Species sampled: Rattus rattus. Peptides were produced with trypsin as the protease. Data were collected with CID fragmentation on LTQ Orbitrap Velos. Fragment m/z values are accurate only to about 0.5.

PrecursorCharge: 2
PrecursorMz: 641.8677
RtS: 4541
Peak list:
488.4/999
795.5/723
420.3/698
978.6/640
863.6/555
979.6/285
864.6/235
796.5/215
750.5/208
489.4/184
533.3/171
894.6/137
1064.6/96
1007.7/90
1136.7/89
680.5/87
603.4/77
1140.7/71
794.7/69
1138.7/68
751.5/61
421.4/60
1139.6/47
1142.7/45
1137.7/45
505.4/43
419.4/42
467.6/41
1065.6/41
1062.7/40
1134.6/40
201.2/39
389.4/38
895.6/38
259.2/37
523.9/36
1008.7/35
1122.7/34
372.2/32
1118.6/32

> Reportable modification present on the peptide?
Yes, specifically an iTRAQ 8-plex tag on the N-terminus.

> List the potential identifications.
* [+304.2054]-DIFDVLTR: 99%

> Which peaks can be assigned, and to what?
259.2 (y2-NH3+) | 389.4 (y3+) | 420.3 (b1+) | 421.4 (b1+ 13C) | 488.4 (y4+) | 489.4 (y4+ 13C) | 505.4 (a2+) | 533.3 (b2+) | 603.4 (y5+) | 680.5 (b3+) | 750.5 (y6+) | 751.5 (y6+ 13C) | 795.5 (b4+) | 796.5 (b4+ 13C) | 863.6 (y7+) | 864.6 (y7+ 13C) | 894.6 (b5+) | 895.6 (b5+ 13C) | 1007.7 (b6+) | 1008.7 (b6+ 13C)

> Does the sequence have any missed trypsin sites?
Zero missed sites.

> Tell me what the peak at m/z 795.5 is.
Peak at m/z 795.5, assigned b4+: the first 4 residues (DIFD), charge 1+.